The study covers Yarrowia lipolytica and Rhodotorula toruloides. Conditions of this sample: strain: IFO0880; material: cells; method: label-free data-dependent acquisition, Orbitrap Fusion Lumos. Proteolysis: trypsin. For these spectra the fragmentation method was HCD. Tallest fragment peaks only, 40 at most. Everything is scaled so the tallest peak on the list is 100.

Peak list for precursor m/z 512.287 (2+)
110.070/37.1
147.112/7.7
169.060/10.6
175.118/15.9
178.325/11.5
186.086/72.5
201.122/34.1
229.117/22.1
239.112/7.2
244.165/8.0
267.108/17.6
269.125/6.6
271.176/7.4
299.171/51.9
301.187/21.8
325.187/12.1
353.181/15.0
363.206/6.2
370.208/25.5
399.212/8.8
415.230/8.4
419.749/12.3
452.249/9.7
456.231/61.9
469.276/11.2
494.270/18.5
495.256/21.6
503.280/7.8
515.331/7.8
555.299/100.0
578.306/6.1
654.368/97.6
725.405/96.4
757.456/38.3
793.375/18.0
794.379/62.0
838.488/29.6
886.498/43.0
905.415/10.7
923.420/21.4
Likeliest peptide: ANLAVVGSHR 99%
Modified residues: none
Molecular formula: C43H74N16O13
Intensity explained: 63%
Cleavages seen: 7 of 9
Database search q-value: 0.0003
Order taken from the database: A1-N2, S8-H9
Fragment annotation:
  175.118 y1 +R
  399.212 y3 +SH
  456.231 y4 +G
  555.299 y5 +V
  654.368 y6 +V
  725.405 y7 +A
  363.206 y7 2+
  838.488 y8 +L
  419.749 y8 2+
  186.086 b2 +AN
  299.171 b3 +L
  370.208 b4 +A
  469.276 b5 +V
  169.060 b2-NH3
  353.181 b4-NH3
  452.249 b5-NH3
  271.176 a3
  503.280 p-H2O 2+
  110.070 imm(H)